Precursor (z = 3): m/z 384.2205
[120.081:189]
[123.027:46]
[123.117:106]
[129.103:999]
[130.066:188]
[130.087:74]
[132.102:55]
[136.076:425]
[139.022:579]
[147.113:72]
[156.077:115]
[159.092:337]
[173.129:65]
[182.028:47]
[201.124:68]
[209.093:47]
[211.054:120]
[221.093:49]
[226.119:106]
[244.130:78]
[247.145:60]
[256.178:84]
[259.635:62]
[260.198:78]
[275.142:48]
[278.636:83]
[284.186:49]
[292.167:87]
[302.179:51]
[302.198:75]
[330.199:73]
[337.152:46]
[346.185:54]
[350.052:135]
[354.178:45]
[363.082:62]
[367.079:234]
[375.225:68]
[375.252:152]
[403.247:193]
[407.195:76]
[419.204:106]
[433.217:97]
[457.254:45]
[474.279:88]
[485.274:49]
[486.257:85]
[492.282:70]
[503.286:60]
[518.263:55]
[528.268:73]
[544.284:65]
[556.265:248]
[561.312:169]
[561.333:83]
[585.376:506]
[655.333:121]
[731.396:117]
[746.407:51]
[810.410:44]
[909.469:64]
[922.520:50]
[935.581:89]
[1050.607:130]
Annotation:
136.076  Imm-Y
731.396  y6+
292.167  b2+
486.257  y4-NH3+
260.198  y2+
375.225  y3+
259.635  b4-NH3++
503.286  y4+
132.102  y1+
518.263  b4-NH3+
485.274  y4-H2O+
275.142  b2-NH3+
Best candidate: KYKDIQDKL 90%
Modified residues: none
Calculated mass: 1149.6394 Da
Intensity explained: 15%
Backbone bonds with an ion: 6 of 8
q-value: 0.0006
Protein: Structural maintenance of chromosomes protein 6 (SMC6, Q96SB8)
Location: 324-332
Species: Homo sapiens
Precursor neutral mass: 1149.640 Da

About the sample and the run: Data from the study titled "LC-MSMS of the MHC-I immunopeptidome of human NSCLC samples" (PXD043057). The sample analysed here came from Homo sapiens. No protease was used to prepare these peptides. Spectrometer: orbitrap.